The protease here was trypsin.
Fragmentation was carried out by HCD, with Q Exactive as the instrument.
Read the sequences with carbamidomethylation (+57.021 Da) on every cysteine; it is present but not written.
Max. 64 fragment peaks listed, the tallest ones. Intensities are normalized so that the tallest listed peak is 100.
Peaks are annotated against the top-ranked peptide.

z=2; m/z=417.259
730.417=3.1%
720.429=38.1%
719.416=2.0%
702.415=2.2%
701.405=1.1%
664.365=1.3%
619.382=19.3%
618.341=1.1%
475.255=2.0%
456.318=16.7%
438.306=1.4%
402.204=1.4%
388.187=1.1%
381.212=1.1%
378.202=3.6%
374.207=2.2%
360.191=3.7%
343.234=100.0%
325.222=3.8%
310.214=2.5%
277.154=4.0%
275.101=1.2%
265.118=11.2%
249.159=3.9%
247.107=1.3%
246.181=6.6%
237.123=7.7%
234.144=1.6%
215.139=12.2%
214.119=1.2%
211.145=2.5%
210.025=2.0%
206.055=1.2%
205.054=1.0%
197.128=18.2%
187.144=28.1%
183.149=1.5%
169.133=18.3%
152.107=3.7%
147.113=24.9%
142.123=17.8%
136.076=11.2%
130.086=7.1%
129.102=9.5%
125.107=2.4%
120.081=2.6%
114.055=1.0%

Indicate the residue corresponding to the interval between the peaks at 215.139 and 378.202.
The gap is 163.063, which matches tyrosine (Y), residue mass 163.063.

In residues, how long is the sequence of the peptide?
7 residues in total.

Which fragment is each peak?
129.102,y1-H2O
130.086,y1-NH3
136.076,Imm-Y
147.113,y1
183.149,internal LP-CO
187.144,a2
197.128,b2-H2O
211.145,internal LP
215.139,b2
237.123,internal TY-CO
246.181,y2
247.107,internal TY-H2O
249.159,internal YL-CO
265.118,internal TY
277.154,internal YL
310.214,internal LPV
325.222,y3-H2O
343.234,y3
360.191,b3-H2O
374.207,internal YLP
378.202,b3
438.306,y4-H2O
456.318,y4
475.255,internal TYLP
619.382,y5
702.415,y6-H2O
720.429,y6

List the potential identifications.
1. ITYLPVK, 0.99

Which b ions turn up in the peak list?
b2 and b3.